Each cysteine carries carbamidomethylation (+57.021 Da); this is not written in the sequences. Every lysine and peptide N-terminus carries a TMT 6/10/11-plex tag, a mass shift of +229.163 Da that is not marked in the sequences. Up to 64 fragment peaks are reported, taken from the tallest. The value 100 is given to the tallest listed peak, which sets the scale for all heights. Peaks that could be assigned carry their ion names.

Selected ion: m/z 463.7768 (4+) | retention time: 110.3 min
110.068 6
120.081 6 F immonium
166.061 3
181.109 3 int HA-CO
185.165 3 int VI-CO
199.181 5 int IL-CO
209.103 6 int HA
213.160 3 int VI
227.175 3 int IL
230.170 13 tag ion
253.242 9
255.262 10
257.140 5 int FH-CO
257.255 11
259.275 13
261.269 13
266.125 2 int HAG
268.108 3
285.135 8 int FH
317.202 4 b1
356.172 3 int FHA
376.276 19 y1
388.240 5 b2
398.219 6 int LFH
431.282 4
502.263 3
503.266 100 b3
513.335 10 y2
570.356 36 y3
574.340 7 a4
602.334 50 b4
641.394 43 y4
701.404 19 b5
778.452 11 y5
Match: SADVVILFHAGHK, probability 99%
Mods: only the fixed ones; Calculated mass: 1851.0772 Da; Backbone bonds with an ion: 10 of 12; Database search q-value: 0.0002; Organism: Mytilus galloprovincialis; Stretches of unproven order: I6-F8

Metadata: Sample organism: Mytilus galloprovincialis. Recorded for this sample: run type: fraction series; material: gills; mixed conditions: control, solvent control (acetone) and TDCPP 10 µg/L at 7 and 28 days; extract: high pH reversed-phase peptide fraction; fraction: fraction 7. Proteolytic enzyme: trypsin. The mass spectrometer was LTQ Orbitrap Elite.